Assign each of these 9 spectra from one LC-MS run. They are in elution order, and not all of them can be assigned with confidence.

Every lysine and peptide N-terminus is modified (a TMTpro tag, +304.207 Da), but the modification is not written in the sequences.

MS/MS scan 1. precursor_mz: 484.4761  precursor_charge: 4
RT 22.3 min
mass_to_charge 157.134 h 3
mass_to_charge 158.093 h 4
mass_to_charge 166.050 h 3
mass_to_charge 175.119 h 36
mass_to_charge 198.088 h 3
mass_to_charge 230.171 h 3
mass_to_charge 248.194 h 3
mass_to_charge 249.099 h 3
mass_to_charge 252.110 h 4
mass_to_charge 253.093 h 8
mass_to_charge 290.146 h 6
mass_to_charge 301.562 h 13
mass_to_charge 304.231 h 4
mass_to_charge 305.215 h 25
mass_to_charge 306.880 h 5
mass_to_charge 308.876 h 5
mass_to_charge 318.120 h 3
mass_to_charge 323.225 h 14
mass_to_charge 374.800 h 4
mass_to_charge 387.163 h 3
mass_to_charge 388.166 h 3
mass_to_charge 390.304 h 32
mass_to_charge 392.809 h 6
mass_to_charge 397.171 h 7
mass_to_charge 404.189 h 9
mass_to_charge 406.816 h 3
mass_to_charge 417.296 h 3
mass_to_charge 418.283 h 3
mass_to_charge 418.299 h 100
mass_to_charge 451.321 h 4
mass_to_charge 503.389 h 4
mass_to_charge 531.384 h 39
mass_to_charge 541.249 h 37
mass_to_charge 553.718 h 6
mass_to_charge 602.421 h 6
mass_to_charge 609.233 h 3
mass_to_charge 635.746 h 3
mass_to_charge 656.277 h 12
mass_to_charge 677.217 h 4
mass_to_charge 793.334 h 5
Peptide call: LLAQDS(ph)EHDHNDR as its M+1 isotope - 0.99
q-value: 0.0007
Taxon: Mus musculus
Peak labels:
mass_to_charge 157.134 h 3 ion none
mass_to_charge 158.093 h 4 ion y1-NH3
mass_to_charge 166.050 h 3 ion none
mass_to_charge 175.119 h 36 ion y1
mass_to_charge 198.088 h 3 ion none
mass_to_charge 230.171 h 3 ion none
mass_to_charge 248.194 h 3 ion none
mass_to_charge 249.099 h 3 ion none
mass_to_charge 252.110 h 4 ion internal HN
mass_to_charge 253.093 h 8 ion internal HD
mass_to_charge 290.146 h 6 ion y2
mass_to_charge 301.562 h 13 ion none
mass_to_charge 304.231 h 4 ion none
mass_to_charge 305.215 h 25 ion tag ion
mass_to_charge 306.880 h 5 ion none
mass_to_charge 308.876 h 5 ion none
mass_to_charge 318.120 h 3 ion none
mass_to_charge 323.225 h 14 ion none
mass_to_charge 374.800 h 4 ion none
mass_to_charge 387.163 h 3 ion y3-NH3
mass_to_charge 388.166 h 3 ion y6-H2O(2+)
mass_to_charge 390.304 h 32 ion a1
mass_to_charge 392.809 h 6 ion none
mass_to_charge 397.171 h 7 ion y6(2+)
mass_to_charge 404.189 h 9 ion y3
mass_to_charge 406.816 h 3 ion none
mass_to_charge 417.296 h 3 ion none
mass_to_charge 418.283 h 3 ion none
mass_to_charge 418.299 h 100 ion b1
mass_to_charge 451.321 h 4 ion none
mass_to_charge 503.389 h 4 ion a2
mass_to_charge 531.384 h 39 ion b2
mass_to_charge 541.249 h 37 ion y4
mass_to_charge 553.718 h 6 ion y9-H3PO4(2+)
mass_to_charge 602.421 h 6 ion b3
mass_to_charge 609.233 h 3 ion none
mass_to_charge 635.746 h 3 ion none
mass_to_charge 656.277 h 12 ion y5
mass_to_charge 677.217 h 4 ion none
mass_to_charge 793.334 h 5 ion y6

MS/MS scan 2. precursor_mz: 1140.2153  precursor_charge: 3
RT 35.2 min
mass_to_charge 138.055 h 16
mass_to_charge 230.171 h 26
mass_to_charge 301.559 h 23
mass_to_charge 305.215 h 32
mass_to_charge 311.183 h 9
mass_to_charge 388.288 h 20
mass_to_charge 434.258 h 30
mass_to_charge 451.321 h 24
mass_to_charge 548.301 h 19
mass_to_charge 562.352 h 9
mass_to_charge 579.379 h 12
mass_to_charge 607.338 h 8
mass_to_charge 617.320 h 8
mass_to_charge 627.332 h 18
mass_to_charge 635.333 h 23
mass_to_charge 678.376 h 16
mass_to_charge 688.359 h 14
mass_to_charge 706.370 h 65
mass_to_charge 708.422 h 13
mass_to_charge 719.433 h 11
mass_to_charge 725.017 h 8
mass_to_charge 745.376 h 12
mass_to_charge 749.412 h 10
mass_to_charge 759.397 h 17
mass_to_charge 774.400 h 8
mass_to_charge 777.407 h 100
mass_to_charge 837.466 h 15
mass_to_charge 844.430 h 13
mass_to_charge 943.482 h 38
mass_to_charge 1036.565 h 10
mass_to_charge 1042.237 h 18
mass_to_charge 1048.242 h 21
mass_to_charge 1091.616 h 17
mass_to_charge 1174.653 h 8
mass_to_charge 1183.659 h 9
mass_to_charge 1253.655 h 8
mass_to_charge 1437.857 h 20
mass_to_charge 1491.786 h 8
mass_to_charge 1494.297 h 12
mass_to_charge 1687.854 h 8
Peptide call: ENSAAPS(ph)PGRPQS(ph)AS(ph)PAKEEQK - 0.95
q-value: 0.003
Taxon: Mus musculus
Peak labels:
mass_to_charge 138.055 h 16 ion none
mass_to_charge 230.171 h 26 ion none
mass_to_charge 301.559 h 23 ion none
mass_to_charge 305.215 h 32 ion tag ion
mass_to_charge 311.183 h 9 ion internal PGR
mass_to_charge 388.288 h 20 ion none
mass_to_charge 434.258 h 30 ion b1
mass_to_charge 451.321 h 24 ion y1
mass_to_charge 548.301 h 19 ion b2
mass_to_charge 562.352 h 9 ion y2-NH3
mass_to_charge 579.379 h 12 ion y2
mass_to_charge 607.338 h 8 ion a3
mass_to_charge 617.320 h 8 ion b3-H2O
mass_to_charge 627.332 h 18 ion b10-H3PO4(2+)
mass_to_charge 635.333 h 23 ion b3
mass_to_charge 678.376 h 16 ion a4
mass_to_charge 688.359 h 14 ion b4-H2O
mass_to_charge 706.370 h 65 ion b4
mass_to_charge 708.422 h 13 ion y3
mass_to_charge 719.433 h 11 ion y7(2+)
mass_to_charge 725.017 h 8 ion none
mass_to_charge 745.376 h 12 ion none
mass_to_charge 749.412 h 10 ion a5
mass_to_charge 759.397 h 17 ion b5-H2O
mass_to_charge 774.400 h 8 ion none
mass_to_charge 777.407 h 100 ion b5
mass_to_charge 837.466 h 15 ion y4
mass_to_charge 844.430 h 13 ion none
mass_to_charge 943.482 h 38 ion b7-H3PO4
mass_to_charge 1036.565 h 10 ion none
mass_to_charge 1042.237 h 18 ion none
mass_to_charge 1048.242 h 21 ion none
mass_to_charge 1091.616 h 17 ion none
mass_to_charge 1174.653 h 8 ion none
mass_to_charge 1183.659 h 9 ion none
mass_to_charge 1253.655 h 8 ion b10-H3PO4
mass_to_charge 1437.857 h 20 ion y7
mass_to_charge 1491.786 h 8 ion none
mass_to_charge 1494.297 h 12 ion none
mass_to_charge 1687.854 h 8 ion none

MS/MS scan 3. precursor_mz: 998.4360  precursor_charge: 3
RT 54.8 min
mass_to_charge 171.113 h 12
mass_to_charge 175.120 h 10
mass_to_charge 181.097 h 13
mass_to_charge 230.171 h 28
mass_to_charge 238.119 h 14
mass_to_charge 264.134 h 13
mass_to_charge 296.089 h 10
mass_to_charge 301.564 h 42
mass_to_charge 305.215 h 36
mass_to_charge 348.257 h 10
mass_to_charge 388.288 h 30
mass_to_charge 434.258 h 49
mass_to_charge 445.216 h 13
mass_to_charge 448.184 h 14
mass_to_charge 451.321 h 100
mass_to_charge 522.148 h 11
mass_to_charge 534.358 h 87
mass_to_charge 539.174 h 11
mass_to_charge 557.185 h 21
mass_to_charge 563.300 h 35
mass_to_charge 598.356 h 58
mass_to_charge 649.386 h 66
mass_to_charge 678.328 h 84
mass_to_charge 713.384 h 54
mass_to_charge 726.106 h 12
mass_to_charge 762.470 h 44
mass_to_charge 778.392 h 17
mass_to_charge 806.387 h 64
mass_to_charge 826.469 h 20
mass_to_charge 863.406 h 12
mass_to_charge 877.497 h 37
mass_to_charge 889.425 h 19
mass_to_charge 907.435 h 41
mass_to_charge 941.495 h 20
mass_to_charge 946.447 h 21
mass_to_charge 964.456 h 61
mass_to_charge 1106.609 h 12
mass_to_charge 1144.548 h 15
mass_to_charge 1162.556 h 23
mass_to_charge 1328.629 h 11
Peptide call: EEN(deam)QT(ph)GPT(ph)TTPSDTQDLDM(ox)K - 0.90
Taxon: Mus musculus
Peak labels:
mass_to_charge 171.113 h 12 ion none
mass_to_charge 175.120 h 10 ion none
mass_to_charge 181.097 h 13 ion none
mass_to_charge 230.171 h 28 ion none
mass_to_charge 238.119 h 14 ion none
mass_to_charge 264.134 h 13 ion none
mass_to_charge 296.089 h 10 ion none
mass_to_charge 301.564 h 42 ion none
mass_to_charge 305.215 h 36 ion tag ion
mass_to_charge 348.257 h 10 ion none
mass_to_charge 388.288 h 30 ion none
mass_to_charge 434.258 h 49 ion b1
mass_to_charge 445.216 h 13 ion none
mass_to_charge 448.184 h 14 ion none
mass_to_charge 451.321 h 100 ion y1
mass_to_charge 522.148 h 11 ion none
mass_to_charge 534.358 h 87 ion y2-CH4SO
mass_to_charge 539.174 h 11 ion none
mass_to_charge 557.185 h 21 ion none
mass_to_charge 563.300 h 35 ion b2
mass_to_charge 598.356 h 58 ion y2
mass_to_charge 649.386 h 66 ion y3-CH4SO
mass_to_charge 678.328 h 84 ion b3
mass_to_charge 713.384 h 54 ion y3
mass_to_charge 726.106 h 12 ion none
mass_to_charge 762.470 h 44 ion y4-CH4SO
mass_to_charge 778.392 h 17 ion a4
mass_to_charge 806.387 h 64 ion b4
mass_to_charge 826.469 h 20 ion y4
mass_to_charge 863.406 h 12 ion none
mass_to_charge 877.497 h 37 ion y5-CH4SO
mass_to_charge 889.425 h 19 ion b5-H3PO4
mass_to_charge 907.435 h 41 ion none
mass_to_charge 941.495 h 20 ion y5
mass_to_charge 946.447 h 21 ion b6-H3PO4
mass_to_charge 964.456 h 61 ion none
mass_to_charge 1106.609 h 12 ion y7-CH4SO
mass_to_charge 1144.548 h 15 ion none
mass_to_charge 1162.556 h 23 ion none
mass_to_charge 1328.629 h 11 ion none

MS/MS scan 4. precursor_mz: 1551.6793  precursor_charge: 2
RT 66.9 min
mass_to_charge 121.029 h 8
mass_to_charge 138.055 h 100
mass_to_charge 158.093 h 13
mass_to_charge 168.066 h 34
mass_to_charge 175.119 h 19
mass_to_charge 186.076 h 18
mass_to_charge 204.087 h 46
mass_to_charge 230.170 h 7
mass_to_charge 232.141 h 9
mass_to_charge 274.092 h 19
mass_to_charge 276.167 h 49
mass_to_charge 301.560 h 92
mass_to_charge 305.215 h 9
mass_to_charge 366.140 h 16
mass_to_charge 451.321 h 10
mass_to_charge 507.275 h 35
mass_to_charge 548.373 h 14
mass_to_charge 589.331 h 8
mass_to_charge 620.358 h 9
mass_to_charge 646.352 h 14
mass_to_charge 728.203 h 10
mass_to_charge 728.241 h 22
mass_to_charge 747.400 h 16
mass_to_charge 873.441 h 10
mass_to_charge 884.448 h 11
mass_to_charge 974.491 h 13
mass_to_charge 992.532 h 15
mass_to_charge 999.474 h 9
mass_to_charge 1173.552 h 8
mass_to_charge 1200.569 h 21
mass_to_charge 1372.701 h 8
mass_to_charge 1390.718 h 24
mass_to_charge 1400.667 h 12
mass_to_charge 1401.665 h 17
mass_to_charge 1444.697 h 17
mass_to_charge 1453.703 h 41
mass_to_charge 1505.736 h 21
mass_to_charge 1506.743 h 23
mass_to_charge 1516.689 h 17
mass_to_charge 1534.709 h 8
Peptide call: SDISERPSVDDVES(ph)ETGS(ph)TGALETR as its M+1 isotope - 0.70; SDISERPSVDDVESET(ph)GS(ph)TGALETR as its M+1 isotope - 0.10; SDISERPSVDDVES(ph)ET(ph)GSTGALETR as its M+1 isotope - 0.10; SDISERPSVDDVES(ph)ETGST(ph)GALETR as its M+1 isotope - 0.05
Same sequence; the site is what is uncertain.
Peak labels, taking the likeliest candidate:
mass_to_charge 121.029 h 8 ion none
mass_to_charge 138.055 h 100 ion none
mass_to_charge 158.093 h 13 ion y1-NH3
mass_to_charge 168.066 h 34 ion none
mass_to_charge 175.119 h 19 ion y1
mass_to_charge 186.076 h 18 ion none
mass_to_charge 204.087 h 46 ion none
mass_to_charge 230.170 h 7 ion none
mass_to_charge 232.141 h 9 ion none
mass_to_charge 274.092 h 19 ion none
mass_to_charge 276.167 h 49 ion y2
mass_to_charge 301.560 h 92 ion none
mass_to_charge 305.215 h 9 ion tag ion
mass_to_charge 366.140 h 16 ion none
mass_to_charge 451.321 h 10 ion none
mass_to_charge 507.275 h 35 ion b2
mass_to_charge 548.373 h 14 ion none
mass_to_charge 589.331 h 8 ion y5
mass_to_charge 620.358 h 9 ion b3
mass_to_charge 646.352 h 14 ion y6
mass_to_charge 728.203 h 10 ion none
mass_to_charge 728.241 h 22 ion none
mass_to_charge 747.400 h 16 ion y7
mass_to_charge 873.441 h 10 ion y9-H3PO4
mass_to_charge 884.448 h 11 ion none
mass_to_charge 974.491 h 13 ion y10-H3PO4
mass_to_charge 992.532 h 15 ion b6
mass_to_charge 999.474 h 9 ion none
mass_to_charge 1173.552 h 8 ion none
mass_to_charge 1200.569 h 21 ion none
mass_to_charge 1372.701 h 8 ion b10-H2O
mass_to_charge 1390.718 h 24 ion b10
mass_to_charge 1400.667 h 12 ion none
mass_to_charge 1401.665 h 17 ion none
mass_to_charge 1444.697 h 17 ion none
mass_to_charge 1453.703 h 41 ion none
mass_to_charge 1505.736 h 21 ion b11
mass_to_charge 1506.743 h 23 ion b11 isotope
mass_to_charge 1516.689 h 17 ion none
mass_to_charge 1534.709 h 8 ion none

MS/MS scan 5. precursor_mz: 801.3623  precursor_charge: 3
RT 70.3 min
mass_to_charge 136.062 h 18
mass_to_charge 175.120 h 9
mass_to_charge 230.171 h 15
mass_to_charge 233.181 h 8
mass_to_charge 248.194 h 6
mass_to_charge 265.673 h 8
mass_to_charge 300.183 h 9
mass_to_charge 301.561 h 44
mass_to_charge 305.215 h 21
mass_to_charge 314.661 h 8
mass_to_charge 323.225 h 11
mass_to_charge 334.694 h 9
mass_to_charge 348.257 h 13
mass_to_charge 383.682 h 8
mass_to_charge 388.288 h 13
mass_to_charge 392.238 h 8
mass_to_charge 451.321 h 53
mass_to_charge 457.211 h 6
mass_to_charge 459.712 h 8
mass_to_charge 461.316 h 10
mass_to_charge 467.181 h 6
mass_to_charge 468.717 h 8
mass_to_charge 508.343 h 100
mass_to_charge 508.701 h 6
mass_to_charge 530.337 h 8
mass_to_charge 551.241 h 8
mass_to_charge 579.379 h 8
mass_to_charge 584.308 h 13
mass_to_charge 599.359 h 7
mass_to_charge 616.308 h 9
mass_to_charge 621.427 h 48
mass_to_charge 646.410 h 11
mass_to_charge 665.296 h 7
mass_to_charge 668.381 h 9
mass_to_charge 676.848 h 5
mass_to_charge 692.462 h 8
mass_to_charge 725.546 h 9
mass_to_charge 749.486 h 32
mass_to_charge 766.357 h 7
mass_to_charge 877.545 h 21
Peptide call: RS(ph)SS(ph)S(ph)TM(ox)LDGAGALGK - 0.20; RS(ph)S(ph)S(ph)STM(ox)LDGAGALGK - 0.20; RS(ph)S(ph)SS(ph)TM(ox)LDGAGALGK - 0.15; RS(ph)SSS(ph)T(ph)M(ox)LDGAGALGK - 0.15
Same sequence; the site is what is uncertain.
Peak labels, taking the likeliest candidate:
mass_to_charge 136.062 h 18 ion none
mass_to_charge 175.120 h 9 ion none
mass_to_charge 230.171 h 15 ion none
mass_to_charge 233.181 h 8 ion none
mass_to_charge 248.194 h 6 ion none
mass_to_charge 265.673 h 8 ion b2-H3PO4(2+)
mass_to_charge 300.183 h 9 ion none
mass_to_charge 301.561 h 44 ion none
mass_to_charge 305.215 h 21 ion tag ion
mass_to_charge 314.661 h 8 ion b2(2+)
mass_to_charge 323.225 h 11 ion none
mass_to_charge 334.694 h 9 ion none
mass_to_charge 348.257 h 13 ion none
mass_to_charge 383.682 h 8 ion none
mass_to_charge 388.288 h 13 ion none
mass_to_charge 392.238 h 8 ion none
mass_to_charge 451.321 h 53 ion y1
mass_to_charge 457.211 h 6 ion none
mass_to_charge 459.712 h 8 ion none
mass_to_charge 461.316 h 10 ion b1
mass_to_charge 467.181 h 6 ion none
mass_to_charge 468.717 h 8 ion none
mass_to_charge 508.343 h 100 ion y2
mass_to_charge 508.701 h 6 ion none
mass_to_charge 530.337 h 8 ion b2-H3PO4
mass_to_charge 551.241 h 8 ion none
mass_to_charge 579.379 h 8 ion none
mass_to_charge 584.308 h 13 ion none
mass_to_charge 599.359 h 7 ion none
mass_to_charge 616.308 h 9 ion none
mass_to_charge 621.427 h 48 ion y3
mass_to_charge 646.410 h 11 ion none
mass_to_charge 665.296 h 7 ion none
mass_to_charge 668.381 h 9 ion none
mass_to_charge 676.848 h 5 ion none
mass_to_charge 692.462 h 8 ion y4
mass_to_charge 725.546 h 9 ion none
mass_to_charge 749.486 h 32 ion y5
mass_to_charge 766.357 h 7 ion none
mass_to_charge 877.545 h 21 ion y7

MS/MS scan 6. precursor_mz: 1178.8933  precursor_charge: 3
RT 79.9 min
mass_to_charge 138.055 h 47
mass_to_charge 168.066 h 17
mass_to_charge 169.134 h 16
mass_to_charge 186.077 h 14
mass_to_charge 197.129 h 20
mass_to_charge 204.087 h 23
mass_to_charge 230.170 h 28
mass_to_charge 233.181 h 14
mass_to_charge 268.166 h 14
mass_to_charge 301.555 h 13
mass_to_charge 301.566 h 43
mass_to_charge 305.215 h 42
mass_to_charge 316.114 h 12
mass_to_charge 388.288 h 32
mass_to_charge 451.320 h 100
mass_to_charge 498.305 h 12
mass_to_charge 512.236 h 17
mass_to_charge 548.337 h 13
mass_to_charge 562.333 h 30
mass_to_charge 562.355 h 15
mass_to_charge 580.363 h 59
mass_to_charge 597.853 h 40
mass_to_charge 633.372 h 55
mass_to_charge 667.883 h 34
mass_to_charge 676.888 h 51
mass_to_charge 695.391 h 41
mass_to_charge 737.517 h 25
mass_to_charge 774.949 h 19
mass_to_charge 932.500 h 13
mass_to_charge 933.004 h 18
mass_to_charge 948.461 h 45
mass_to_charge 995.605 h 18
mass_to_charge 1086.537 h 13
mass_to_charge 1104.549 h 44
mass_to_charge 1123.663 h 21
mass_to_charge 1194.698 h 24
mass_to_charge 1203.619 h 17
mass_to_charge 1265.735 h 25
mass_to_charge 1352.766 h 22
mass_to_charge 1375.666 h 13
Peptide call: KEEQAASPVAEDVGDVGVS(ph)S(ph)DDEK as its M+1 isotope - 0.90
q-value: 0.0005
Taxon: Mus musculus
Peak labels:
mass_to_charge 138.055 h 47 ion none
mass_to_charge 168.066 h 17 ion none
mass_to_charge 169.134 h 16 ion internal PV-CO
mass_to_charge 186.077 h 14 ion none
mass_to_charge 197.129 h 20 ion internal PV
mass_to_charge 204.087 h 23 ion none
mass_to_charge 230.170 h 28 ion none
mass_to_charge 233.181 h 14 ion none
mass_to_charge 268.166 h 14 ion internal PVA
mass_to_charge 301.555 h 13 ion none
mass_to_charge 301.566 h 43 ion none
mass_to_charge 305.215 h 42 ion tag ion
mass_to_charge 316.114 h 12 ion internal AED
mass_to_charge 388.288 h 32 ion none
mass_to_charge 451.320 h 100 ion y1
mass_to_charge 498.305 h 12 ion b3(2+)
mass_to_charge 512.236 h 17 ion internal PVAED
mass_to_charge 548.337 h 13 ion none
mass_to_charge 562.333 h 30 ion b4(2+)
mass_to_charge 562.355 h 15 ion y2-H2O
mass_to_charge 580.363 h 59 ion y2
mass_to_charge 597.853 h 40 ion b5(2+)
mass_to_charge 633.372 h 55 ion b6(2+)
mass_to_charge 667.883 h 34 ion b7-H2O(2+)
mass_to_charge 676.888 h 51 ion b7(2+)
mass_to_charge 695.391 h 41 ion y3
mass_to_charge 737.517 h 25 ion b1
mass_to_charge 774.949 h 19 ion b9(2+)
mass_to_charge 932.500 h 13 ion b12(2+)
mass_to_charge 933.004 h 18 ion b12(2+) isotope
mass_to_charge 948.461 h 45 ion none
mass_to_charge 995.605 h 18 ion b3
mass_to_charge 1086.537 h 13 ion none
mass_to_charge 1104.549 h 44 ion none
mass_to_charge 1123.663 h 21 ion b4
mass_to_charge 1194.698 h 24 ion b5
mass_to_charge 1203.619 h 17 ion none
mass_to_charge 1265.735 h 25 ion b6
mass_to_charge 1352.766 h 22 ion b7
mass_to_charge 1375.666 h 13 ion none

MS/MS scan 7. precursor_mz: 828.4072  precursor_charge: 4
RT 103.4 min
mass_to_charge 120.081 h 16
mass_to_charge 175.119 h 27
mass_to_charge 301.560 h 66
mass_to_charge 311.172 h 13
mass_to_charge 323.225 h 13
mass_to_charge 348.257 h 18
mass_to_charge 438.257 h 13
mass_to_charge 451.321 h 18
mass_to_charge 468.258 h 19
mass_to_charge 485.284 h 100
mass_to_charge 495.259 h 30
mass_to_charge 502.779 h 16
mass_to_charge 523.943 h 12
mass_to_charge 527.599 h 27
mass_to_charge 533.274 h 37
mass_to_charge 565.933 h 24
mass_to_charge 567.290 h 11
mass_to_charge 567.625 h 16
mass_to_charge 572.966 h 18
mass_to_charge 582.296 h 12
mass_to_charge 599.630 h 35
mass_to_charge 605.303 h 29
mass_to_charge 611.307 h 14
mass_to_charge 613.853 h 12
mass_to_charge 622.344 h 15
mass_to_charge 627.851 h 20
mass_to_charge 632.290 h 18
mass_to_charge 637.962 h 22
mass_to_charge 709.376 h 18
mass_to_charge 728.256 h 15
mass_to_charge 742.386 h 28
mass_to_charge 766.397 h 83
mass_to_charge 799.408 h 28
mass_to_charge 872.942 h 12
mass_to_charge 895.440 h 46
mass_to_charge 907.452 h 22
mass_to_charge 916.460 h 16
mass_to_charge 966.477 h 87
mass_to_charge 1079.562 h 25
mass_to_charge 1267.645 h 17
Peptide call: FRT(ph)PSELHNDNFSLSTIAEGSHPNVR as its M+1 isotope - 0.60; FRTPS(ph)ELHNDNFSLSTIAEGSHPNVR as its M+1 isotope - 0.40
Same sequence; the site is what is uncertain.
Taxon: Mus musculus
Peak labels, taking the likeliest candidate:
mass_to_charge 120.081 h 16 ion Imm-F
mass_to_charge 175.119 h 27 ion y1
mass_to_charge 301.560 h 66 ion none
mass_to_charge 311.172 h 13 ion internal PNV
mass_to_charge 323.225 h 13 ion none
mass_to_charge 348.257 h 18 ion none
mass_to_charge 438.257 h 13 ion b5-H3PO4(2+)
mass_to_charge 451.321 h 18 ion none
mass_to_charge 468.258 h 19 ion y4-NH3
mass_to_charge 485.284 h 100 ion y4
mass_to_charge 495.259 h 30 ion none
mass_to_charge 502.779 h 16 ion b6-H3PO4(2+)
mass_to_charge 523.943 h 12 ion none
mass_to_charge 527.599 h 27 ion none
mass_to_charge 533.274 h 37 ion none
mass_to_charge 565.933 h 24 ion b11(3+)
mass_to_charge 567.290 h 11 ion none
mass_to_charge 567.625 h 16 ion none
mass_to_charge 572.966 h 18 ion none
mass_to_charge 582.296 h 12 ion y11-NH3(2+)
mass_to_charge 599.630 h 35 ion none
mass_to_charge 605.303 h 29 ion none
mass_to_charge 611.307 h 14 ion none
mass_to_charge 613.853 h 12 ion none
mass_to_charge 622.344 h 15 ion y5
mass_to_charge 627.851 h 20 ion b8-H3PO4(2+)
mass_to_charge 632.290 h 18 ion none
mass_to_charge 637.962 h 22 ion none
mass_to_charge 709.376 h 18 ion y6
mass_to_charge 728.256 h 15 ion none
mass_to_charge 742.386 h 28 ion b10-H3PO4(2+)
mass_to_charge 766.397 h 83 ion y7
mass_to_charge 799.408 h 28 ion b11-H3PO4(2+)
mass_to_charge 872.942 h 12 ion b12-H3PO4(2+)
mass_to_charge 895.440 h 46 ion y8
mass_to_charge 907.452 h 22 ion none
mass_to_charge 916.460 h 16 ion b13-H3PO4(2+)
mass_to_charge 966.477 h 87 ion y9
mass_to_charge 1079.562 h 25 ion y10
mass_to_charge 1267.645 h 17 ion y12

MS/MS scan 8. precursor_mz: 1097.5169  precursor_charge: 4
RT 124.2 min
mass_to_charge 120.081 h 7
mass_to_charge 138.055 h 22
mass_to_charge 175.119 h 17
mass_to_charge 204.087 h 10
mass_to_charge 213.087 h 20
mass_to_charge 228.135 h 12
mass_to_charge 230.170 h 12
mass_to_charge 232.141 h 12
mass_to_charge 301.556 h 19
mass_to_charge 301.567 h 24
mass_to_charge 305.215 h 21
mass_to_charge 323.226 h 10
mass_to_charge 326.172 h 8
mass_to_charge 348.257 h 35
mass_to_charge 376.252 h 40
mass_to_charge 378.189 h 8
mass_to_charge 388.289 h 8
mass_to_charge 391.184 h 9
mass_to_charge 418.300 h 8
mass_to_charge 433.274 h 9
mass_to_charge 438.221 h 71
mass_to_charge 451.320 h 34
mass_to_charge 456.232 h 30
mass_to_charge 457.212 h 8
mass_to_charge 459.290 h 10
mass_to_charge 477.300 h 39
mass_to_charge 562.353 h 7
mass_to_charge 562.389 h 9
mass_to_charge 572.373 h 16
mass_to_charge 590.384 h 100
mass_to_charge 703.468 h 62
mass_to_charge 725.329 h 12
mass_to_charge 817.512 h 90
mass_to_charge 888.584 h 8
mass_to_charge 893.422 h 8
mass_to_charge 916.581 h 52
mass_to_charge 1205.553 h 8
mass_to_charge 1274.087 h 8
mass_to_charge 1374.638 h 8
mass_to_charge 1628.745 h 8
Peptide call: unassigned

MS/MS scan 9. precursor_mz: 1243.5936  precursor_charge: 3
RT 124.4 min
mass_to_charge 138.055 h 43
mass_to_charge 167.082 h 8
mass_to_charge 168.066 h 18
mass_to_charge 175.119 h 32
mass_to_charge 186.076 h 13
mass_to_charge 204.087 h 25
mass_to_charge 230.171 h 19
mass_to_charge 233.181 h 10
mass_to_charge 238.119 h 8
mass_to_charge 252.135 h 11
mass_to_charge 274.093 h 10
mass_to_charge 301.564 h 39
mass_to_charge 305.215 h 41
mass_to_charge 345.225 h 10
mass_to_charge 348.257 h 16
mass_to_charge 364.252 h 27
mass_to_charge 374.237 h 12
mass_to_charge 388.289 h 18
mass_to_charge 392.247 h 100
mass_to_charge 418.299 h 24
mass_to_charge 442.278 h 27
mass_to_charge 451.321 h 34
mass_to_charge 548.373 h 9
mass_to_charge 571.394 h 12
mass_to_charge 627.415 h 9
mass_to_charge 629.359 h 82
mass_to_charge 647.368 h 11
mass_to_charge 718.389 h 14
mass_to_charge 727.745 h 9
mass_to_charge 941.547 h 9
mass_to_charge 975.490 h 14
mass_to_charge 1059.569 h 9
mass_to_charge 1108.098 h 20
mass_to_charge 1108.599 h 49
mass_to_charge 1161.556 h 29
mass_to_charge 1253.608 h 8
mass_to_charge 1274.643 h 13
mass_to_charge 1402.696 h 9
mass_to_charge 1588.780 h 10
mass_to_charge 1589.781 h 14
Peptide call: SPGT(ph)PAGEGSGS(ph)PPKWQIGEQEFEALM(ox)R as its M+1 isotope - 0.35; SPGTPAGEGS(ph)GS(ph)PPKWQIGEQEFEALM(ox)R as its M+1 isotope - 0.15; SPGT(ph)PAGEGS(ph)GSPPKWQIGEQEFEALM(ox)R as its M+1 isotope - 0.10
Same sequence; the site is what is uncertain.
Peak labels, taking the likeliest candidate:
mass_to_charge 138.055 h 43 ion none
mass_to_charge 167.082 h 8 ion none
mass_to_charge 168.066 h 18 ion none
mass_to_charge 175.119 h 32 ion y1
mass_to_charge 186.076 h 13 ion none
mass_to_charge 204.087 h 25 ion none
mass_to_charge 230.171 h 19 ion none
mass_to_charge 233.181 h 10 ion none
mass_to_charge 238.119 h 8 ion none
mass_to_charge 252.135 h 11 ion none
mass_to_charge 274.093 h 10 ion none
mass_to_charge 301.564 h 39 ion none
mass_to_charge 305.215 h 41 ion tag ion
mass_to_charge 345.225 h 10 ion none
mass_to_charge 348.257 h 16 ion none
mass_to_charge 364.252 h 27 ion a1
mass_to_charge 374.237 h 12 ion none
mass_to_charge 388.289 h 18 ion none
mass_to_charge 392.247 h 100 ion b1
mass_to_charge 418.299 h 24 ion none
mass_to_charge 442.278 h 27 ion y4-CH4SO
mass_to_charge 451.321 h 34 ion none
mass_to_charge 548.373 h 9 ion none
mass_to_charge 571.394 h 12 ion none
mass_to_charge 627.415 h 9 ion internal PPK
mass_to_charge 629.359 h 82 ion b4-H3PO4
mass_to_charge 647.368 h 11 ion none
mass_to_charge 718.389 h 14 ion y6-CH4SO
mass_to_charge 727.745 h 9 ion none
mass_to_charge 941.547 h 9 ion internal PPKWQ
mass_to_charge 975.490 h 14 ion y8-CH4SO
mass_to_charge 1059.569 h 9 ion none
mass_to_charge 1108.098 h 20 ion none
mass_to_charge 1108.599 h 49 ion none
mass_to_charge 1161.556 h 29 ion y10-CH4SO
mass_to_charge 1253.608 h 8 ion none
mass_to_charge 1274.643 h 13 ion y11-CH4SO
mass_to_charge 1402.696 h 9 ion y12-CH4SO
mass_to_charge 1588.780 h 10 ion y13-CH4SO
mass_to_charge 1589.781 h 14 ion y13-CH4SO isotope

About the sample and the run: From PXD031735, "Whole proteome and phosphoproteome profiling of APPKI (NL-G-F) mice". Derived from Mus musculus. Brains lysed, digested, labeled with 16 TMT tags and pooled; basic pH RP fractionation, 95% phosphopeptide enrichment and 5% whole proteome; nano-LC 2.5 h (proteome) or 4 h (phospho) gradient on Q Exactive HF. Digestion of the proteins employed trypsin. Acquisition: HCD on Q Exactive HF.